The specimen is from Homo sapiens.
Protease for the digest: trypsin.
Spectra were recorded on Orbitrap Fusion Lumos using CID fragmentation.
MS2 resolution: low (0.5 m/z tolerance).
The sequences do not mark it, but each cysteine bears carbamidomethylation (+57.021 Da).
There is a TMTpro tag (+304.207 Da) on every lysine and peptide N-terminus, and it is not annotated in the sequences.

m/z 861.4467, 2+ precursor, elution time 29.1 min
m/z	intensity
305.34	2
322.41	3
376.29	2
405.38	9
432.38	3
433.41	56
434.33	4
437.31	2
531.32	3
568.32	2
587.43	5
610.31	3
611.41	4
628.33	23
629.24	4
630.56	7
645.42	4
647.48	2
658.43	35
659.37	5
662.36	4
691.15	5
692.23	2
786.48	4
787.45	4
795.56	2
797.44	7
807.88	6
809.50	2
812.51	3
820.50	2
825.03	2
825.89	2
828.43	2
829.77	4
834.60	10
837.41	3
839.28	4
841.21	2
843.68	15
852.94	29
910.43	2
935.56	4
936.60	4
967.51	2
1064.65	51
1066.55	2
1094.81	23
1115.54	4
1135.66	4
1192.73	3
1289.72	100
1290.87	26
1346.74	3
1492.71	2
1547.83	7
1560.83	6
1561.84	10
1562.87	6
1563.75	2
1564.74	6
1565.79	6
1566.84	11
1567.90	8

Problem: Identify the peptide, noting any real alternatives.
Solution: QPGAPGGPQPPGSDR
How sure: 0.99

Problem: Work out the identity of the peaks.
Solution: a1 = 405.38, b1 = 433.41, y5 = 531.32, b3 = 587.43, y6-H2O = 610.31, y6-NH3 = 611.41, y6 = 628.33, y6 isotope = 629.24, a4 = 630.56, y14(2+) = 645.42, b4 = 658.43, b4 isotope = 659.37, b6-NH3 = 795.56, b6 = 812.51, y9 = 910.43, y10 = 967.51, y11 = 1064.65, b9 = 1094.81, y12 = 1135.66, y13 = 1192.73, y14 = 1289.72, y14 isotope = 1290.87, b14 = 1547.83

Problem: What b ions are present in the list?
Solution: b1, b3, b4, b6, b9 and b14.